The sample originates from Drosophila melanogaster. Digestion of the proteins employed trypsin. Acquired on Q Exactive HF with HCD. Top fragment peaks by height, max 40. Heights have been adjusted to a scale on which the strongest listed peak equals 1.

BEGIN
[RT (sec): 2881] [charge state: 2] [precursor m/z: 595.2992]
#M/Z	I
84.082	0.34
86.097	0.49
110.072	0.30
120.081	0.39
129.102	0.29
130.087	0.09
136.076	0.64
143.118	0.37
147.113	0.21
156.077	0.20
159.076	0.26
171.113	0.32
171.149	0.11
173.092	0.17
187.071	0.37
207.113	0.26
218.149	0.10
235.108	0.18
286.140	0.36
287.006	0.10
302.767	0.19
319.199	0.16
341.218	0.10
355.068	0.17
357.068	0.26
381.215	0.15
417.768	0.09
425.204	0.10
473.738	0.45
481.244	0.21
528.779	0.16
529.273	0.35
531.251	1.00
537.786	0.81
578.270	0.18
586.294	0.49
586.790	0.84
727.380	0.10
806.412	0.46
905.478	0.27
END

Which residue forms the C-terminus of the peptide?
K, that is, lysine.

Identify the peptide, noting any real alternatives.
VAEYAFQYAK (confident)

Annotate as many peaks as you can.
84.082 imm(K-NH3); 120.081 imm(F); 129.102 y1-H2O; 130.087 y1-NH3; 136.076 imm(Y); 143.118 a2; 147.113 y1; 171.113 b2; 218.149 y2; 381.215 y3; 586.294 parent-H2O++; 586.790 parent-NH3++; 727.380 y6

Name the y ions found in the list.
y1, y2, y3 and y6.

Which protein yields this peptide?
Probable isocitrate dehydrogenase [NAD] subunit alpha, mitochondrial (Idh3a, Q9VWH4), residues 195 to 204.

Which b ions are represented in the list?
b2.

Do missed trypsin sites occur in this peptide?
None were missed.